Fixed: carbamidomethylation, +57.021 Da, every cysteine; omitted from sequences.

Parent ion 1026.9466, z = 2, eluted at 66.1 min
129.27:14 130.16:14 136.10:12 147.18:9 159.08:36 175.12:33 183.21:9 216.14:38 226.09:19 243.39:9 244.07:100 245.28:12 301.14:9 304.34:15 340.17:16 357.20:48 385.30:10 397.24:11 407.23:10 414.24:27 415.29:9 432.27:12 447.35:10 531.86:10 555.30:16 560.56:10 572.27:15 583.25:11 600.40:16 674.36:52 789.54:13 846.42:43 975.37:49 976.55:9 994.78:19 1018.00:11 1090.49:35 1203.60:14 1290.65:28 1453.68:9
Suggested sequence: NELGWYSLDEGDNQQER
Probability correct: 0.99
Could also be: none found
Molecular formula: C86H125N25O34
Intensity explained: 81%
Backbone bonds with an ion: 14 of 16
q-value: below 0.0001
Ions assigned:
immonium Y: 136.10
immonium W: 159.08
y1: 175.12
a2: 216.14
b2-H2O: 226.09
b2: 244.07
y2: 304.34
b3-NH3: 340.17
b3: 357.20
b4-NH3: 397.24
b4: 414.24
b4 isotope: 415.29
y3: 432.27
a5: 572.27
b5-NH3: 583.25
b5: 600.40
y5: 674.36
y6: 789.54
y7: 846.42
y8: 975.37
y8 isotope: 976.55
precursor-H2O++: 1018.00
y9: 1090.49
y10: 1203.60
y11: 1290.65
y12: 1453.68

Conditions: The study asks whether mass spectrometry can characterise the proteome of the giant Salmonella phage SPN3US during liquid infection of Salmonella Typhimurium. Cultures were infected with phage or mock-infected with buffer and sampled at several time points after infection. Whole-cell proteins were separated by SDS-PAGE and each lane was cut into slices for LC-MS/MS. The sample: organism: Salmonella enterica serovar Typhimurium; material: cells; medium: M9CA medium with glucose. The proteins were cleaved with trypsin. Acquisition was done on Orbitrap Fusion Lumos. Fragment tolerance: 0.5 m/z.